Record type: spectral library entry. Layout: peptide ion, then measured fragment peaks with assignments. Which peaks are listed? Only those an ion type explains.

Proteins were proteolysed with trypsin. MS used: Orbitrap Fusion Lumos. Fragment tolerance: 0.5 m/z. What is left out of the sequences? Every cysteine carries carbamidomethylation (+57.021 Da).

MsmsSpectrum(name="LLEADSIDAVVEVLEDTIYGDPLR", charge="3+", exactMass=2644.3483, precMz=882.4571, productMz=np.array([288.2,368.3,385.2,500.4,514.3,557.3,678.0,720.4,833.6,928.4,934.6,999.6,1009.4,1027.6,1049.6,1126.6,1178.6,1255.6,1273.7,1291.8,1354.8,1390.8]), I=np.array([17,14,71,22,17,43,16,100,47,36,29,16,100,37,67,25,68,35,14,46,21,18]), annotation=["y2","y3-NH3","y3","y4","a5 or b10^2+","y5","b13^2+","y6","y7","b9","y8","a10","y18^2+","b10","y9","b11","y10","b12","y11-H2O","y11","b13","y12"])
Confidence: 99%

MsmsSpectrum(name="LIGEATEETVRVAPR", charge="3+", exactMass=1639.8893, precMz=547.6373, productMz=np.array([199.3,227.2,529.0,579.5,615.1,676.5,699.1,708.1,764.6]), I=np.array([7,3,2,5,11,4,3,100,13]), annotation=["a2","b2","y9^2+","y10^2+","y11^2+","b13-H2O^2+","y13-H2O^2+","y13^2+","y14^2+"])
Confidence: 99%